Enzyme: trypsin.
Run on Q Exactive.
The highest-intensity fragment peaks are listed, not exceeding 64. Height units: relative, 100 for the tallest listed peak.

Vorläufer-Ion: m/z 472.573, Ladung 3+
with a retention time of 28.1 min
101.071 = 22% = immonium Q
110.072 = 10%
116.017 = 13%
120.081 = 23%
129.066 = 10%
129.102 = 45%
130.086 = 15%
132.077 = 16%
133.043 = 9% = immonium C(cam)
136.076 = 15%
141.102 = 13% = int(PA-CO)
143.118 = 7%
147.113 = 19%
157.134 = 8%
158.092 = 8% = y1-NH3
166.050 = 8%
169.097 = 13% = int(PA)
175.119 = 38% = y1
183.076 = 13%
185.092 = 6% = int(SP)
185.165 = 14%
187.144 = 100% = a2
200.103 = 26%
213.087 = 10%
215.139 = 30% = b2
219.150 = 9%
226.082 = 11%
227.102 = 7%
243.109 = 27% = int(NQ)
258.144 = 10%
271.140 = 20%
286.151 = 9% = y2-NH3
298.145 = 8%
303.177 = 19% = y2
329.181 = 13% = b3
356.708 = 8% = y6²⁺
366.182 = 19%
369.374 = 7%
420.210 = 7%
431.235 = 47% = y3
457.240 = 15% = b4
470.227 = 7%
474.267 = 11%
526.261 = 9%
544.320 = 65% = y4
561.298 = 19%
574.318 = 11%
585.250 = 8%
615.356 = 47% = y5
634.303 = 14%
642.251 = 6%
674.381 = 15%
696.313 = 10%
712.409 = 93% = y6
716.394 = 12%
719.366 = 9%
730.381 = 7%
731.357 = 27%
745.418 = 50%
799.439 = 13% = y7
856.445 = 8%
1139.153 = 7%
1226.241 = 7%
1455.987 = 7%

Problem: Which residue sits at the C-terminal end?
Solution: R (arginine).

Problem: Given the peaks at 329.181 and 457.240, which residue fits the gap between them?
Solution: The step is 128.059; glutamine (Q) has residue mass 128.059 and matches it.

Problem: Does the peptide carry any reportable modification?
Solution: Yes. Modification list: carbamidomethylation on C5.

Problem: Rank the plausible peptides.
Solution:
1. TLNQC(+57.02)SPALQQR	near certain, 99%

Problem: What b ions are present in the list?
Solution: b2, b3 and b4.